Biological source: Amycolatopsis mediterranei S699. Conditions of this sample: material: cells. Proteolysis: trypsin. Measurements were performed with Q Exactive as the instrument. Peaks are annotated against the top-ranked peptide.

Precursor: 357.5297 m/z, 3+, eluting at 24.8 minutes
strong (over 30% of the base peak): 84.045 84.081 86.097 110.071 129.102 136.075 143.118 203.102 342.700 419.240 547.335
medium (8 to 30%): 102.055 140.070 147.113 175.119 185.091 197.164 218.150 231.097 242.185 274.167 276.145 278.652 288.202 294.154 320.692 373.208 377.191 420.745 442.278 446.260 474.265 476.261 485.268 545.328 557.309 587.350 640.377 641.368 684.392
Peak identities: 147.113 = y1, 547.335 = y4, 274.167 = y4^2+, 684.392 = y5, 342.700 = y5^2+, 420.745 = y7^2+, 485.268 = y8^2+, 231.097 = b2, 129.102 = y1-H2O, 476.261 = y8-H2O^2+, 203.102 = a2, 294.154 = internal GVH, 84.045 = E-H2O immonium, 84.081 = K-NH3 immonium, 102.055 = E immonium, 110.071 = H immonium
Assignment: TEGVHPFRK
Conf.: very strong
Mods: none; Molecular formula: C48H75N15O13; Theoretical neutral mass: 1069.5669 Da; Share of listed intensity explained: 50%; Source protein: Bifunctional aldehyde dehydrogenase/enoyl-CoA hydratase (RAM_07940, A0A9R0U6Z7); Location: 523-531; Species: Amycolatopsis mediterranei; Order taken from the database: G3-V4, P6-R8